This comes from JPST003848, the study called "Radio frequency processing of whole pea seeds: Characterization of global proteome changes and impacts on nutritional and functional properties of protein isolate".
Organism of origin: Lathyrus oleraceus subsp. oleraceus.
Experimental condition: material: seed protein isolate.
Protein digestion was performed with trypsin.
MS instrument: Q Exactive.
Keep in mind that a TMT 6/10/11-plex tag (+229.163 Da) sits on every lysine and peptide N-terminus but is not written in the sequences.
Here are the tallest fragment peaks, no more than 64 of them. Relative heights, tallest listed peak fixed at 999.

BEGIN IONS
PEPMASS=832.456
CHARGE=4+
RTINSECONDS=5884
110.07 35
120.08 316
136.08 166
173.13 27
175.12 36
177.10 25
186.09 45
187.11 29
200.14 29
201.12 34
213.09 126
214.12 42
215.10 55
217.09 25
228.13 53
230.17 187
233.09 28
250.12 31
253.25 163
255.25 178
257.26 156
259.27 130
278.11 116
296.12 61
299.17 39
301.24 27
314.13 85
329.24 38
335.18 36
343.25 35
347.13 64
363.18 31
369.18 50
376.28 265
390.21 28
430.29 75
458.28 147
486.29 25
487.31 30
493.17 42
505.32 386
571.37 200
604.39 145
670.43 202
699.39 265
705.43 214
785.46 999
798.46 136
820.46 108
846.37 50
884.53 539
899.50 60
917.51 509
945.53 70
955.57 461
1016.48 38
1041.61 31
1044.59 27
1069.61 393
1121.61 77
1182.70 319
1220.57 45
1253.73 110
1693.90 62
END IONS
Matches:
- VELVDVANLAYNYSIVGGVGFPDTVEK | 0.99
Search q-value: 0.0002; Measured neutral mass: 3325.795 Da; Order not shown by the fragments: Y11-Y13, S14-V19, G20-F21
Labelled peaks: 120.08 is imm. F | 136.08 is imm. Y | 173.13 is int. SI-CO | 186.09 is int. AN | 187.11 is int. VD-CO | 200.14 is int. NL-CO | 201.12 is int. SI | 213.09 is int. PD | 214.12 is int. VGG | 215.10 is int. VD | 228.13 is int. NL | 230.17 is cleaved tag | 250.12 is int. YN-CO | 278.11 is int. YN | 296.12 is int. PDT-H2O | 299.17 is int. ANL | 301.24 is a1 | 314.13 is int. PDT | 329.24 is b1 | 376.28 is y1 | 430.29 is a2 | 458.28 is b2 | 487.31 is y2-H2O | 505.32 is y2 | 571.37 is b3 | 604.39 is y3 | 670.43 is b4 | 705.43 is y4 | 785.46 is b5 | 820.46 is y5 | 884.53 is b6 | 899.50 is y6-H2O | 917.51 is y6 | 955.57 is b7 | 1041.61 is a8 | 1069.61 is b8 | 1121.61 is y8 | 1182.70 is b9 | 1253.73 is b10 | 1693.90 is b13